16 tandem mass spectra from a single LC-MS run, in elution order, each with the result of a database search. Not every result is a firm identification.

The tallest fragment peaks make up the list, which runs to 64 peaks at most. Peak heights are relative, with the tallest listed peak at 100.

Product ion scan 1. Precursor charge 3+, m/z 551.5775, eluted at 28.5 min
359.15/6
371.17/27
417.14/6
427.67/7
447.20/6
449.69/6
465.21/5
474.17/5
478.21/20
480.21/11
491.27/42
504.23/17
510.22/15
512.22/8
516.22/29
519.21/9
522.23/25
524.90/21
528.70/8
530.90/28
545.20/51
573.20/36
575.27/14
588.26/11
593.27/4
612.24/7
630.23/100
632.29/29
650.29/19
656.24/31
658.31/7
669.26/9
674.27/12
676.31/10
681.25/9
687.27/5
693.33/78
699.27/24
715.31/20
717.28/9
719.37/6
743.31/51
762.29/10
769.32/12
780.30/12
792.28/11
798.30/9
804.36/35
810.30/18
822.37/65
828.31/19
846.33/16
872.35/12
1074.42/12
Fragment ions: 359.15 [y6++] | 447.20 [b4-H2O] | 465.21 [b4] | 480.21 [y8++] | 491.27 [y4] | 504.23 [b5-H2O] | 522.23 [b5] | 593.27 [b6] | 612.24 [y5-H2O] | 676.31 [b7-H2O] | 699.27 [y6-H2O] | 717.28 [y6] | 828.31 [y7-H2O] | 846.33 [y7]
Proposed peptide: HTPEGATLESDWSAK with an aluminium ion in place of three protons (+23.958 Da) (unlocalised) 90%

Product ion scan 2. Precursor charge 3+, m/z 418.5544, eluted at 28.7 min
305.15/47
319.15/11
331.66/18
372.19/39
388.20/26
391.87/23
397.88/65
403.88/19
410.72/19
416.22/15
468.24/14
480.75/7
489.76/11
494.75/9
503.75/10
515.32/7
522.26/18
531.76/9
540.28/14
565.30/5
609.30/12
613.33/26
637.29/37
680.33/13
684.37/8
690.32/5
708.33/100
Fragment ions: 319.15 [b5++] | 416.22 [y4-NH3] | 468.24 [b8++] | 494.75 [b9-H2O++] | 503.75 [b9++] | 522.26 [b4] | 609.30 [a5] | 637.29 [b5] | 680.33 [a6] | 690.32 [b6-H2O] | 708.33 [b6]
Proposed peptide: LRVEDALNATK plus an aluminium ion in place of three protons (+23.958 Da), site not determined 90%

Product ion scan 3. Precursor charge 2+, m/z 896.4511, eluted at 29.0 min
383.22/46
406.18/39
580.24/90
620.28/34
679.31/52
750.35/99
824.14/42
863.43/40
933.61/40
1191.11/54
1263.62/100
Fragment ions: nothing assigned
Proposed peptide: no peptide assigned

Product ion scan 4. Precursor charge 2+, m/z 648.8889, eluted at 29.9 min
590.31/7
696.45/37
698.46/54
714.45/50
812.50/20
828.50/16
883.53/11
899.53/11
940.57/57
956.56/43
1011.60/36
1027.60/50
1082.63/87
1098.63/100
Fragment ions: 696.45 [y6-H2O] | 714.45 [y6] | 828.50 [y7] | 899.53 [y8] | 956.56 [y9] | 1027.60 [y10] | 1098.63 [y11]
Proposed peptide: VVAAGANP[+15.9949]VLITR 60%

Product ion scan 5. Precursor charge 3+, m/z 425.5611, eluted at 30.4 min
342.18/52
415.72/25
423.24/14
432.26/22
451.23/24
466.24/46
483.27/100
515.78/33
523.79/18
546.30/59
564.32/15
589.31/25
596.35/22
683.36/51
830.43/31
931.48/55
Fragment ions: 415.72 [y7++] | 432.26 [y4] | 466.24 [y8++] | 515.78 [y9++] | 546.30 [y5] | 589.31 [y10++] | 683.36 [y6] | 830.43 [y7] | 931.48 [y8]
Proposed peptide: PFVTFHNSLGR 99%
Theoretical neutral mass: 1273.6568 Da

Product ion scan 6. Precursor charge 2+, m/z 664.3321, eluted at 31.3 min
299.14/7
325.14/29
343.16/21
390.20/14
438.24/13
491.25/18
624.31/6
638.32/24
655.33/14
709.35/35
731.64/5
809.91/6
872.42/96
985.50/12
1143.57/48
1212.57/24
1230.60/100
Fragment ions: 343.16 [b4] | 390.20 [y3] | 438.24 [b5-H2O] | 491.25 [y4] | 638.32 [y5] | 655.33 [parent-H2O++] | 709.35 [y6] | 872.42 [y7] | 985.50 [y8] | 1143.57 [y10] | 1212.57 [y11-H2O] | 1230.60 [y11]
Proposed peptide: PSGTIYAFTNEK 99%
Theoretical neutral mass: 1326.6456 Da

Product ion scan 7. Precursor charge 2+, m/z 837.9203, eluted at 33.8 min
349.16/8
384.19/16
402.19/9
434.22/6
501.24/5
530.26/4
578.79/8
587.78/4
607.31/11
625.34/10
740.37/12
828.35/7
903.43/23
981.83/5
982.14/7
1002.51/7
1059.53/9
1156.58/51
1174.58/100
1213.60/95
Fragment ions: 501.24 [b6-H2O] | 530.26 [y9++] | 578.79 [y10++] | 607.31 [y11++] | 625.34 [y5] | 740.37 [y6] | 903.43 [y7] | 1002.51 [y8] | 1059.53 [y9] | 1156.58 [y10] | 1213.60 [y11]
Proposed peptide: YGAGIGPGVYDIH[+15.9949]SPR 25%; alternatively YGAGIGPGVYDIHSP[+15.9949]R 15%
The doubt is over which residue is modified.

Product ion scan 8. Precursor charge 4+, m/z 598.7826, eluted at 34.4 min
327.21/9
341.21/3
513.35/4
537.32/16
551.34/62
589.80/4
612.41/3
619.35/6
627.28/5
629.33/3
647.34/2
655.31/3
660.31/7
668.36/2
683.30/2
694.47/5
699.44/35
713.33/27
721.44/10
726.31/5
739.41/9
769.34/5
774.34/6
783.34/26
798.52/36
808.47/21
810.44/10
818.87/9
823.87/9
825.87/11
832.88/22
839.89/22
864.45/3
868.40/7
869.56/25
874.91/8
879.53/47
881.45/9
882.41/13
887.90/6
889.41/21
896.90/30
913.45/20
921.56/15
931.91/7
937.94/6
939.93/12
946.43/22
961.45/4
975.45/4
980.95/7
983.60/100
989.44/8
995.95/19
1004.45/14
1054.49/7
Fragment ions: nothing assigned
Proposed peptide: unknown

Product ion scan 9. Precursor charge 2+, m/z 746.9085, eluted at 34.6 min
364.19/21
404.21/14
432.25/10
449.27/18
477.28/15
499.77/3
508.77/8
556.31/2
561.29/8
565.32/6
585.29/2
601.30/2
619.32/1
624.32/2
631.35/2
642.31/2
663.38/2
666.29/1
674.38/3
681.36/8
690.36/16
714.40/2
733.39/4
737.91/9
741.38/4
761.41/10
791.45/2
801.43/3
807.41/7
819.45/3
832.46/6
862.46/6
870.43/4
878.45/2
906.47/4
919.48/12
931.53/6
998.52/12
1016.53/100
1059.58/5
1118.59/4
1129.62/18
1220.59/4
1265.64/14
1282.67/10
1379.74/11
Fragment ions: 432.25 [y4] | 477.28 [b4] | 499.77 [y10-H2O++] | 508.77 [y10++] | 556.31 [y11-H2O++] | 561.29 [y5] | 565.32 [y11++] | 585.29 [internal PGTSIE] | 619.32 [internal PH[+15.9949]LPGT] | 631.35 [b6] | 674.38 [y6] | 681.36 [y13-H2O++] | 690.36 [y13++] | 714.40 [b7-H2O] | 737.91 [parent-H2O++] | 761.41 [y7] | 791.45 [a8] | 801.43 [b8-H2O] | 819.45 [b8] | 862.46 [y8] | 919.48 [y9] | 998.52 [y10-H2O] | 1016.53 [y10] | 1118.59 [b11] | 1129.62 [y11] | 1265.64 [y12-NH3] | 1282.67 [y12] | 1379.74 [y13]
Proposed peptide: LPH[+15.9949]LPGTSIEGVEK 70%

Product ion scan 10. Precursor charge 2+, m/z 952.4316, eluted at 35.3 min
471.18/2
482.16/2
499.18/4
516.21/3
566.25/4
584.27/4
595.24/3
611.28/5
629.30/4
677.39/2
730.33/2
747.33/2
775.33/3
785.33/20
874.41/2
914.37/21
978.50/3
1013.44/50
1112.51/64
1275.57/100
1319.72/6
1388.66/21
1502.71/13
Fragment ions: 499.18 [b5-NH3] | 516.21 [b5] | 611.28 [b6-H2O] | 629.30 [b6] | 775.33 [b7-NH3] | 785.33 [y6] | 914.37 [y7] | 1013.44 [y8] | 1112.51 [y9] | 1275.57 [y10] | 1388.66 [y11] | 1502.71 [y12]
Proposed peptide: SAENNLYVVEGM[+31.9898]QFDR 35%

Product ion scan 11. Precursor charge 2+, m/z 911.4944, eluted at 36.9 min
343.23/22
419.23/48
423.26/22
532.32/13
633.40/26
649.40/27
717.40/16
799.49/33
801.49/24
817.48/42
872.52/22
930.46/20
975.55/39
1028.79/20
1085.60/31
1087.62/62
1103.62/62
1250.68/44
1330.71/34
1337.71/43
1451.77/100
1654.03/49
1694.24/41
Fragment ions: 423.26 [y3] | 649.40 [y5] | 817.48 [y7] | 975.55 [y9] | 1085.60 [y11-H2O] | 1103.62 [y11] | 1250.68 [y12] | 1337.71 [y13] | 1451.77 [y14]
Proposed peptide: SIGINSFGASAPAP[+15.9949]LLYK 20%; alternatively SIGINSFGASAP[+15.9949]APLLYK 20%
The doubt is over which residue is modified.

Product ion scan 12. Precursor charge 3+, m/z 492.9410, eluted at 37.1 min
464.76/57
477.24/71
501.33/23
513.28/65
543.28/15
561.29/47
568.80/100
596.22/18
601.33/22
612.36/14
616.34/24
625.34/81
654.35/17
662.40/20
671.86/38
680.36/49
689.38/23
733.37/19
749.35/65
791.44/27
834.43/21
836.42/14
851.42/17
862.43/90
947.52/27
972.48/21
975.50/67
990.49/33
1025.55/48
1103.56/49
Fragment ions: 501.33 [y4] | 568.80 [y10++] | 616.34 [y11-H2O++] | 625.34 [y11++] | 654.35 [y5] | 680.36 [y12-H2O++] | 689.38 [y12++] | 851.42 [y7-H2O]
Proposed peptide: VQLPGLSQELLQK with an aluminium ion in place of three protons (+23.958 Da); the site is not settled 40%

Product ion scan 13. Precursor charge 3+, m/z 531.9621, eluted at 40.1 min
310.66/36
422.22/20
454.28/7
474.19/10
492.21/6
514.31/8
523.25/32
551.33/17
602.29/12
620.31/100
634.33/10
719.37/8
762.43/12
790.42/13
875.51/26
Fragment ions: 310.66 [y5++] | 523.25 [y4] | 602.29 [y5-H2O] | 620.31 [y5] | 719.37 [y6] | 875.51 [b7]
Proposed peptide: LKLPFFEVPTGW[+31.9898]K 40%

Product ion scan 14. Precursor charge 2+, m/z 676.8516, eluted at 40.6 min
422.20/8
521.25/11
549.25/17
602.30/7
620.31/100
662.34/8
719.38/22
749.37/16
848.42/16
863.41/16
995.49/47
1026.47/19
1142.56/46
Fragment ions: 422.20 [y3] | 602.30 [y5-H2O] | 620.31 [y5] | 719.38 [y6] | 848.42 [y7] | 995.49 [y8] | 1142.56 [y9]
Proposed peptide: LPFFEVPTGW[+31.9898]K 85%
Theoretical neutral mass: 1351.6812 Da

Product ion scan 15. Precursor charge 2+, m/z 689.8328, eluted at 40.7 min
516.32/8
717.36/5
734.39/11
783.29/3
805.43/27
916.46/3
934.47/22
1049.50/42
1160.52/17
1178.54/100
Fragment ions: 516.32 [y4] | 717.36 [y5-NH3] | 734.39 [y5] | 805.43 [y6] | 916.46 [y7-H2O] | 934.47 [y7] | 1049.50 [y8] | 1160.52 [y9-H2O] | 1178.54 [y9]
Proposed peptide: SIEDEAW[+31.9898]DLLR 90%
Theoretical neutral mass: 1377.6412 Da

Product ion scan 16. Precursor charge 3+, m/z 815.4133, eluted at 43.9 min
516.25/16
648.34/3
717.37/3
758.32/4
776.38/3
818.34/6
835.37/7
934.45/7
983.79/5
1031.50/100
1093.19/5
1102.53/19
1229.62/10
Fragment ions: 516.25 [y8++] | 758.32 [internal PVW[+31.9898]NND] | 818.34 [y6-NH3] | 835.37 [y6] | 934.45 [y7] | 1031.50 [y8] | 1102.53 [y9] | 1229.62 [b12]
Proposed peptide: TLFGIDIEPADGLAPVW[+31.9898]NNDVR 35%

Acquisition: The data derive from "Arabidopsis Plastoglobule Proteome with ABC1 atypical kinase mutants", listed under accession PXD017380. Taxonomy: Arabidopsis thaliana. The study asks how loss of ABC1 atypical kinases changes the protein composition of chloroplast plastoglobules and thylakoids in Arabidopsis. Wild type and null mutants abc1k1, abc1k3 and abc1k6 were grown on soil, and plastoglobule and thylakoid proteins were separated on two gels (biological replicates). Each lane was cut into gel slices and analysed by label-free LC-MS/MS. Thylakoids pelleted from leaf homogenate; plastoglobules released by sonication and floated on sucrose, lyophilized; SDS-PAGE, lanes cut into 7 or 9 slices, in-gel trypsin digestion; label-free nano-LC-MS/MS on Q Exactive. Sample details: strain: Col-0; time: 2.5 weeks growth; medium: soil, 16 hour photoperiod. Enzyme: trypsin. Instrument for these spectra: Q Exactive.